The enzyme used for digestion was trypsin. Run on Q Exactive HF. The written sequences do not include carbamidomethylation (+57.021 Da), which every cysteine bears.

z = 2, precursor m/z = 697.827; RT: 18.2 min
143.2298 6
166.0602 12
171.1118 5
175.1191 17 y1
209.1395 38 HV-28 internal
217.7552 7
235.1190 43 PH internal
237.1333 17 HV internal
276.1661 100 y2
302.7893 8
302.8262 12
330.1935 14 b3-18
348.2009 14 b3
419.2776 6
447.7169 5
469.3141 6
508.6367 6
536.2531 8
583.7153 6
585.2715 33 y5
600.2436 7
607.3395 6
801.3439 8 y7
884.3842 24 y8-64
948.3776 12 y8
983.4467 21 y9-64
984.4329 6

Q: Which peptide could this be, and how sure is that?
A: IPHVM(ox)TDHGDTR - 0.99

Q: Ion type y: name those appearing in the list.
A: y1, y2, y5, y7 and y8.

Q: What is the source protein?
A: Protease II (Oligopeptidase B) (ptrB, B4EY63, Proteus mirabilis), residues 8 to 19.

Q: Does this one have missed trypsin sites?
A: None were missed.

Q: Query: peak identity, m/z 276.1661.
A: The signal at m/z 276.1661 is annotated y2: the last 2 residues (TR), charge 1+.